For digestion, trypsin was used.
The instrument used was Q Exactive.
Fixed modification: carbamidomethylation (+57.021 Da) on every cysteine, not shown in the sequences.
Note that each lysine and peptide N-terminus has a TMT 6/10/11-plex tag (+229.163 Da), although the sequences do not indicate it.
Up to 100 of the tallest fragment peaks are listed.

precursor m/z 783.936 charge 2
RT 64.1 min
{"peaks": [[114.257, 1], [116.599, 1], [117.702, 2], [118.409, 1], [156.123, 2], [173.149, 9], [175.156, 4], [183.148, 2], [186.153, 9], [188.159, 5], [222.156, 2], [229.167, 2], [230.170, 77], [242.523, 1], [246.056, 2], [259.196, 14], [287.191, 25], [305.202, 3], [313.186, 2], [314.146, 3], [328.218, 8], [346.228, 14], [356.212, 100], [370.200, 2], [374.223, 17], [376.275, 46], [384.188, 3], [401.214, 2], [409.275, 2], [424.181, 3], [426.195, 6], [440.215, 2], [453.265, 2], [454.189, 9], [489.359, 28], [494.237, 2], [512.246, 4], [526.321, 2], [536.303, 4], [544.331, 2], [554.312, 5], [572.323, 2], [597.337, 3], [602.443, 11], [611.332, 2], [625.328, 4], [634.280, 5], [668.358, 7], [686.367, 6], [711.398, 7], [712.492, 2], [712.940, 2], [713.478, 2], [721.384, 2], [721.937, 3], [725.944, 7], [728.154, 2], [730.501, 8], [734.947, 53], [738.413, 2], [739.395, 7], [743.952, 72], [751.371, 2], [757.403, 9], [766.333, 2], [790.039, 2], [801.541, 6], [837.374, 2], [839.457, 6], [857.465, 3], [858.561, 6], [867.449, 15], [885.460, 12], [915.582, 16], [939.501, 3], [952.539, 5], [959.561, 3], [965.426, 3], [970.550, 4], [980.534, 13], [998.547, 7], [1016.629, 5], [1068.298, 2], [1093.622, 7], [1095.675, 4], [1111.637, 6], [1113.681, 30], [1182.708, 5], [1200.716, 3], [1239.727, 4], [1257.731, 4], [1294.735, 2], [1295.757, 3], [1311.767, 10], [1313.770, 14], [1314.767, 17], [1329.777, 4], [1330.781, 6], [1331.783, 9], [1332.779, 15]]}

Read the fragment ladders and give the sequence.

Neutral precursor mass: 1565.857 Da, from m/z 783.936 at charge 2+.

y series | from C-terminus | start H2O + H+ (19.018):
y1 376.275: +357.257 = K(+229.16)
y2 489.359: +113.084 = L/I
y3 602.443: +113.084 = L/I
y4 730.501: +128.058 = Q
y5 801.541: +71.040 = A
y6 858.561: +57.020 = G
y7 915.582: +57.021 = G
y8 1016.629: +101.047 = T
y9 1113.681: +97.052 = P
From the end of the y ladder to the whole peptide (MH+): 453.18 = a gap that this step does not resolve

Reading from the N-terminal end, the b series starts at a proton (1.007):
b1 287.191: +286.184 = G with the terminal +229.16
b2 454.189: +166.998 = S(+79.97)
b ion 766.333: +312.144 = a gap that this step does not resolve
b ion 837.374: +71.041 = A
b ion 965.426: +128.052 = Q
Going from the last b ion to the whole peptide (MH+ minus water): 583.43 = a gap that this step does not resolve

The matching peptide is GS(ph)PTGGAQLLK; 1565.858 Da is its calculated mass. Note that the steps do not separate L from I.

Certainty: high, 99%
Ion assignments:
  230.170 tag ion
  259.196 a1
  287.191 b1
  313.186 internal AQL
  314.146 internal GGAQ
  356.212 b2-H3PO4
  376.275 y1
  384.188 internal PTGGA
  426.195 a2
  453.265 b3-H3PO4
  454.189 b2
  489.359 y2
  512.246 internal PTGGAQ
  554.312 b4-H3PO4
  602.443 y3
  611.332 b5-H3PO4
  634.280 b4-H2O
  668.358 b6-H3PO4
  712.492 y4-H2O
  713.478 y4-NH3
  730.501 y4
  734.947 precursor-H3PO4²⁺
  739.395 b7-H3PO4
  766.333 b6
  801.541 y5
  837.374 b7
  858.561 y6
  867.449 b8-H3PO4
  915.582 y7
  965.426 b8
  980.534 b9-H3PO4
  1016.629 y8
  1093.622 b10-H3PO4
  1095.675 y9-H2O
  1113.681 y9
  1182.708 y10-H3PO4